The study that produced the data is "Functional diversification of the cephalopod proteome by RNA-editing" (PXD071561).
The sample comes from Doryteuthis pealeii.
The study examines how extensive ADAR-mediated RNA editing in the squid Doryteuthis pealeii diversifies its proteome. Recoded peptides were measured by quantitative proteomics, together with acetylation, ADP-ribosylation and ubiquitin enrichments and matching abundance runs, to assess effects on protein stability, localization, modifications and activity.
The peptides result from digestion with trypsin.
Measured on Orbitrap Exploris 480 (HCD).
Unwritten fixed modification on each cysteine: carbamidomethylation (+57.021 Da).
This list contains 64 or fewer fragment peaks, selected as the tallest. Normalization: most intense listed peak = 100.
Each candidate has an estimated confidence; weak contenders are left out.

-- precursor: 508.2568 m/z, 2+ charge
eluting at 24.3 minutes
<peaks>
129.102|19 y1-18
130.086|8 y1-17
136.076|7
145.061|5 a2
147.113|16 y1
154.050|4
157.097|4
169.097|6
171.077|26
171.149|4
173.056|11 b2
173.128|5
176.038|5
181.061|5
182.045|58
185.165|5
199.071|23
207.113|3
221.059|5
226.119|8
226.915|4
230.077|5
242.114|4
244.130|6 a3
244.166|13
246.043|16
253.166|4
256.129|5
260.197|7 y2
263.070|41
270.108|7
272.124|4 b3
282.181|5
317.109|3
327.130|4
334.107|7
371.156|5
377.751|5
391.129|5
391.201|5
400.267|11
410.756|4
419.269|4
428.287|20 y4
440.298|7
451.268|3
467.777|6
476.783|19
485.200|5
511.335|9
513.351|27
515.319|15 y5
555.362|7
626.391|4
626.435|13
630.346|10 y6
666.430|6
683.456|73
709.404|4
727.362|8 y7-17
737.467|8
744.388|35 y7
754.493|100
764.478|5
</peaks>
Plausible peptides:
  DGVNDSPALK | confident
Monoisotopic mass: 1014.4982 Da; Intensity explained: 21%; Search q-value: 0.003; Protein: Sodium/potassium-transporting ATPase subunit alpha (A4LAB2); Protein positions: 722-731; Cleavage: one end was not made by the enzyme; Stretches of unproven order: D1-G2, P7-A8